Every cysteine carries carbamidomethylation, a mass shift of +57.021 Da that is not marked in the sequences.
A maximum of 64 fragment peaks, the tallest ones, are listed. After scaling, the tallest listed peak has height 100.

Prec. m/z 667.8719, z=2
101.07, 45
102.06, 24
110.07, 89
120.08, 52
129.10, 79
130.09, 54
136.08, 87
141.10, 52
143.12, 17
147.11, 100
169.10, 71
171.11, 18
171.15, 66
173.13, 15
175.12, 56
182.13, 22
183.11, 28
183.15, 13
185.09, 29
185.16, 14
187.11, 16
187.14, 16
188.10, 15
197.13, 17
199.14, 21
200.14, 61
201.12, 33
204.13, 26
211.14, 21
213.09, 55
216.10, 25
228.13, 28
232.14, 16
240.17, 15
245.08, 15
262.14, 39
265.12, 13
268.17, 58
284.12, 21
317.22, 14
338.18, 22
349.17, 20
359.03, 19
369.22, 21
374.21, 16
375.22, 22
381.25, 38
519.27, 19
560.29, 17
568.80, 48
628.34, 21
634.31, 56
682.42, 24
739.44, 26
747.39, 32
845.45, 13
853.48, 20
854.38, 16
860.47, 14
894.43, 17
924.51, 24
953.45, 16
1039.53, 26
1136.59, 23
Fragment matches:
147.11 y1 +K
262.14 y2 +D
375.22 y3 +I
682.42 y6 +PPI
739.44 y7 +G
853.48 y8 +N
924.51 y9 +A
1039.53 y10 +D
1136.59 y11 +P
568.80 y11++
199.14 b2 +VV
129.10 y1-H2O
130.09 y1-NH3
560.29 y11-NH3++
171.15 a2
284.12 int. PDA
Hits:
#1 VVPDANGPPIIDK [0.99]
Theoretical neutral mass: 1333.7242 Da; Precursor mass error: +3.8 ppm; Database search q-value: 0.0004; From protein: CYtochrome P450 family (cyp-33c9, O16482); Protein positions: 462-474; Taxon: Caenorhabditis elegans

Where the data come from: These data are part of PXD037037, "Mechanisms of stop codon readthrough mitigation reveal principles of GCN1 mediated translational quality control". Organisms in this study: Caenorhabditis elegans and Homo sapiens. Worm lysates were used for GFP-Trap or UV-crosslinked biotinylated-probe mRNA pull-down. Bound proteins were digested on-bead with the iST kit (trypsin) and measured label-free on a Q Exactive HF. The proteins were cleaved with trypsin. Spectra from Q Exactive HF, fragmentation method HCD.